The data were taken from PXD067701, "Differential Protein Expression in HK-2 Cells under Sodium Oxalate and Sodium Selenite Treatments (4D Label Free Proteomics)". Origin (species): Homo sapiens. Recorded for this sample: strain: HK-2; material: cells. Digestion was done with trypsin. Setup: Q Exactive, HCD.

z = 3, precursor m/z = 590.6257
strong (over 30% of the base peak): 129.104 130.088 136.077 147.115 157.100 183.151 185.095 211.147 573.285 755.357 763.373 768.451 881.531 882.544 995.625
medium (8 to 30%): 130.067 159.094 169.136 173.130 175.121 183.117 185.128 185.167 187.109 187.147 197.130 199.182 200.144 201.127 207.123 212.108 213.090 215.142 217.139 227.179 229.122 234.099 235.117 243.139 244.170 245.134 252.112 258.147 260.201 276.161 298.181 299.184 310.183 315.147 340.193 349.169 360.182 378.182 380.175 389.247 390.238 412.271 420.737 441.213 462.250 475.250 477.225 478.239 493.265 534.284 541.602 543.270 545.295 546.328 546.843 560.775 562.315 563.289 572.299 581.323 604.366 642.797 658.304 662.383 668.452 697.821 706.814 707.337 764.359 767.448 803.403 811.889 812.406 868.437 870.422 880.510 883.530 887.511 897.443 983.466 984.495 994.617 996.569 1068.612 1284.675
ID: FPIEYHDIWQMYK
Reliability: confident, 99%
Modified residues: none | Elemental formula: C86H116N18O21S | Monoisotopic mass: 1768.8283 Da | Mass error: +15.2 ppm | Bond coverage: 9 of 12 | Protein match: Ribonucleoside-diphosphate reductase subunit M2 (RRM2, P31350) | Residues: 83-95 | Residues the ladder does not order: E4-Y5, W9-Q10, M11-Y12
Fragment assignments:
y1-18 129.104
y1-17 130.088
Imm-Y 136.077
y1 147.115
Imm-W 159.094
y5(2+) 378.182
y3 441.213
y8(2+) 560.775
y10-18(2+) 697.821
y10(2+) 706.814
y5 755.357
y11(2+) 763.373
y12(2+) 811.889
y6 868.437
y7 983.466